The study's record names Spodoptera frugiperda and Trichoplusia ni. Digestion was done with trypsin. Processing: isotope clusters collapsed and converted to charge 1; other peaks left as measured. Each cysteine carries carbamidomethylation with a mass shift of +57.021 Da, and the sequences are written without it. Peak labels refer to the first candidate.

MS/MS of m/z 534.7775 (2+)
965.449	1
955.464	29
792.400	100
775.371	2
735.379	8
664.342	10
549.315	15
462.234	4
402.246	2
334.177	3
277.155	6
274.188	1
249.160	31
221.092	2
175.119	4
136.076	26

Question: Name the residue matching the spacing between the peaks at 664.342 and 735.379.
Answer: The gap amounts to 71.037; the matching residue is alanine (A) at residue mass 71.037.

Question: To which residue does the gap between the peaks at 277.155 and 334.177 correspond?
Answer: The gap equals 57.022 and corresponds to glycine (G), which has a residue mass of 57.021.

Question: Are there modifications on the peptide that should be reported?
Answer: No, none to report.

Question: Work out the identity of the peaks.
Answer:
mz,ion
175.119,y1
274.188,y2
402.246,y3
549.315,y4
664.342,y5
735.379,y6
792.400,y7
955.464,y8
277.155,b2
334.177,b3
775.371,y7-NH3
249.160,a2
221.092,int(YG)
136.076,immonium Y

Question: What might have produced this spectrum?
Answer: LYGADFQVR (almost certain, 99%)

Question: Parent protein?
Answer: Charged multivesicular body protein 7 isoform X1 (LOC113492259, A0A7E5VB27, Trichoplusia ni), residues 535 to 543 (other genes whose proteins hold it: 1).

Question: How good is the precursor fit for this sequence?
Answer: Theoretical m/z 534.7773; mass error +0.4 ppm.

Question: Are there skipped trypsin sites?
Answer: No.